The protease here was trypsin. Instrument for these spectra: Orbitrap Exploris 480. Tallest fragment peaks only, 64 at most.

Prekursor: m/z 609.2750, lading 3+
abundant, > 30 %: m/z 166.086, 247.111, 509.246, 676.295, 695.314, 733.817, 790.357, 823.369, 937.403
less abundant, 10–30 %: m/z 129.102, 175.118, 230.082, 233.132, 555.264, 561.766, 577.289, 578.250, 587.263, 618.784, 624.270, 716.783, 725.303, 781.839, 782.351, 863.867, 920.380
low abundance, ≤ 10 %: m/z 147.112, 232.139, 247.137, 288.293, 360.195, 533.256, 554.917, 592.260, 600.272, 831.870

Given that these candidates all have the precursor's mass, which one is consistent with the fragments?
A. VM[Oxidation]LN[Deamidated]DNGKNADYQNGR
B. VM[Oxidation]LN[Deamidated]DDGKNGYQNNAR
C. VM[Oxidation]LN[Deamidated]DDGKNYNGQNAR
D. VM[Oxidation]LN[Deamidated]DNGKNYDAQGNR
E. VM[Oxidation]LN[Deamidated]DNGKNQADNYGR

E, VM[Oxidation]LN[Deamidated]DNGKNQADNYGR. b and y ion matches: 13 for A, 8 for B, 8 for C, 12 for D and 16 for E.

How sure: probable
Lower-ranked matches: VM[Oxidation]LNDN[Deamidated]GKNQADNYGR - outside chance
What each peak is for the leading candidate: y1 175.118 | y2 232.139 | y4 509.246 | y5 624.270 | y6 695.314 | y7 823.369 | y8 937.403 | y9^2 533.256 | y10^2 561.766 | y11^2 618.784 | y12^2 676.295 | y13^2 733.817 | y14^2 790.357 | y15^2 863.867 | b2 247.111 | b3 360.195 | y8-NH3 920.380 | y13-NH3^2 725.303 | y14-NH3^2 781.839 | y15-CH4SO^2 831.870